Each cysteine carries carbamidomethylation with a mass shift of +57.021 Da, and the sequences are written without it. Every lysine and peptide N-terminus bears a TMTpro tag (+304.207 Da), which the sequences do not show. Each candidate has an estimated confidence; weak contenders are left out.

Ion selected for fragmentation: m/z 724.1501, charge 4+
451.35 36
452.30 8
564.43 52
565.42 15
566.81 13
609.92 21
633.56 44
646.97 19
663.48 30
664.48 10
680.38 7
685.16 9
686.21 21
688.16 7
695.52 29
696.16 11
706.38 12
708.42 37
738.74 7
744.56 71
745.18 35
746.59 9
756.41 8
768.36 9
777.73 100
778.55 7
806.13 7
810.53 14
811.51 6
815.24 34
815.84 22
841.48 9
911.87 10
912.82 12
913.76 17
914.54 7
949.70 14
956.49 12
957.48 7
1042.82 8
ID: FFLEN(deam)GKHDEAWM(ox)VLK, strong
Matched intensity: 66%
Bonds covered: 10 of 15
Observed mass: 2892.571 Da
Order not shown by the fragments: F2-E4, G6-D9
Ions assigned:
| m/z | ion |
|---|---|
| 777.73 | b14^3 |
| 744.56 | b13^3 |
| 564.43 | y2 |
| 633.56 | b11^3 |
| 451.35 | y1 |
| 815.24 | b15^3 or y15^3 |
| 663.48 | y3 |
| 609.92 | b10^3 |
| 646.97 | y11^3 |
| 565.42 | y2 13C |
| 949.70 | b11^2 |
| 810.53 | y4 |
| 566.81 | b9^3 |
| 956.49 | b5 |
| 664.48 | y3 13C |
| 685.16 | y12^3 |
| 841.48 | b4 |
| 1042.82 | b12^2 |
| 452.30 | b1 |
| 957.48 | b5 13C |
| 811.51 | y4 13C |

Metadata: Sample species: Rattus norvegicus. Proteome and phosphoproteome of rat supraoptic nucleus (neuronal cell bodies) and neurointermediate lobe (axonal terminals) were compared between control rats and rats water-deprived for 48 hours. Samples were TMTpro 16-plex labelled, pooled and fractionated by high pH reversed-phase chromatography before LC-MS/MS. Sample details: strain: Sprague Dawley; material: supraoptic nucleus (neuronal cell bodies); group: treatments mixed within TMT plex: control and 48 h water deprivation; fraction: 12. The sample was digested using trypsin. The fragmentation method was CID, and the measurements were made on Orbitrap Fusion Lumos. Fragment tolerance: 0.5 m/z.